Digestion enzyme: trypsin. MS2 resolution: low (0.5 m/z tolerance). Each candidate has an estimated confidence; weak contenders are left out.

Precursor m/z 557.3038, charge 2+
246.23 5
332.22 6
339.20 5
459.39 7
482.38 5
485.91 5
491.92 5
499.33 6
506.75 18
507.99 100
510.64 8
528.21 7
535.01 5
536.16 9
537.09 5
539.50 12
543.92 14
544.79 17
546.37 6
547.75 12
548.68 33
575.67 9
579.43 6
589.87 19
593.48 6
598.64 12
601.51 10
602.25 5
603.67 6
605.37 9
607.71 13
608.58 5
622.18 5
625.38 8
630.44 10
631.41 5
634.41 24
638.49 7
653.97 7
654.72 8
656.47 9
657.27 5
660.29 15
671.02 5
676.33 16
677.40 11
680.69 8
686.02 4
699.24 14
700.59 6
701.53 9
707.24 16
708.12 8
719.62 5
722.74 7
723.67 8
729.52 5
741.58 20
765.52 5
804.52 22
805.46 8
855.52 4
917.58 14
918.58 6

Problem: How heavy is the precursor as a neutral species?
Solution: M = (m/z − 1.00728) × 2 = 1112.593 Da.

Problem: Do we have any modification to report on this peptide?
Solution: Affirmative: carbamidomethylation on C6.

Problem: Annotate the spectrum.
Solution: y3 +GQK 332.22, y5 +C(+57.02)I 605.37, y6 +A 676.33, y7 +Q 804.52, y8 +I 917.58, y9++ +P 507.99, b7-NH3 765.52, precursor-H2O++ 548.68, y7 13C 805.46, y8 13C 918.58

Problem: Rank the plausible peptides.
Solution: VPIQAC(+57.02)IGQK (high, 99%)

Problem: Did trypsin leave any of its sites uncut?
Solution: No missed cleavages.

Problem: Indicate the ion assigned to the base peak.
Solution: Identity of m/z 507.99: y9++ - the last 9 residues (PIQACIGQK), charge 2+.

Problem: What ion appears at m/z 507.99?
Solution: The ion y9++ gives the peak at m/z 507.99; it corresponds to the last 9 residues (PIQACIGQK), charge 2+.